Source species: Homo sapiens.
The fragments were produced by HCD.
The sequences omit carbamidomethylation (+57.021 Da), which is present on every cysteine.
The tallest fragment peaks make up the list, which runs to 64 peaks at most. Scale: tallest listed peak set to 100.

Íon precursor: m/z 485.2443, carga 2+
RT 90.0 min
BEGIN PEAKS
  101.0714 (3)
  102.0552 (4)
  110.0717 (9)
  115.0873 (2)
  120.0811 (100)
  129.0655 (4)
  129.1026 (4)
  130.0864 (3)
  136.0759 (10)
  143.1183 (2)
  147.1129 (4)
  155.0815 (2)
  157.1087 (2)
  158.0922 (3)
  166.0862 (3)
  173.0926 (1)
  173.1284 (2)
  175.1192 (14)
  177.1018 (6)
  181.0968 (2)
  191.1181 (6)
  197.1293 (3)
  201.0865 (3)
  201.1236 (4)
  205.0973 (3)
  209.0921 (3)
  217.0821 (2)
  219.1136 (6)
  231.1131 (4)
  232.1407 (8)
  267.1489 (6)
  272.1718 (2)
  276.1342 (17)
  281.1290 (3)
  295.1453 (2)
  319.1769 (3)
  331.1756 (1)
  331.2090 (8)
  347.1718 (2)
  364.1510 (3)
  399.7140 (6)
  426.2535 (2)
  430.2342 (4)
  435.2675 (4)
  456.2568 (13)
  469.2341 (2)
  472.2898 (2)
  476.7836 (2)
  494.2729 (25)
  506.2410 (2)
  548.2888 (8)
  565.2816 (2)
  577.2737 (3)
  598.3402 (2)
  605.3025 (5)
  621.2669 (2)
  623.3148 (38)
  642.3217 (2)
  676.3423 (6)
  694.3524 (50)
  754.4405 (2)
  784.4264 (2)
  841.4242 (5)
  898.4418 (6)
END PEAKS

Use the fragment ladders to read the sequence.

Neutral mass 968.474 Da (precursor m/z 485.2443, 2+).

y series, C-terminal residue first, counted from water plus a proton (19.018):
y1 175.1192: +156.1014 = R
y2 232.1407: +57.0215 = G
y3 331.2090: +99.0683 = V
y4 494.2729: +163.0639 = Y
y5 623.3148: +129.0419 = E
y6 694.3524: +71.0376 = A
y7 841.4242: +147.0718 = F
y8 898.4418: +57.0176 = G
What remains between the final y ion and the whole peptide (MH+)? 71.04 = A

Beginning at a proton (1.007), read the b ions from the N-terminus:
b ion 129.0655: +128.0582 = a gap consistent with Q, or A + G
b ion 276.1342: +147.0687 = F
b ion 347.1718: +71.0376 = A

For the matched peptide, AGFAEYVGR, the calculated mass is 968.472 Da.

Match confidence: high, 99%
Peaks accounted for:
- a2+, 101.07
- imm E, 102.06
- imm F, 120.08
- b2+, 129.07
- imm Y, 136.08
- y1-H2O+, 157.11
- y1-NH3+, 158.09
- internal AE-CO, 173.09
- y1+, 175.12
- internal GF-CO, 177.10
- internal FA-CO, 191.12
- internal AE, 201.09
- internal GF, 205.10
- internal FA, 219.11
- y2+, 232.14
- b3+, 276.13
- a4+, 319.18
- y3+, 331.21
- b4+, 347.17
- internal AEY, 364.15
- y4+, 494.27
- y5-H2O+, 605.30
- b6-H2O+, 621.27
- y5+, 623.31
- y6-H2O+, 676.34
- y6+, 694.35
- y7+, 841.42
- y8+, 898.44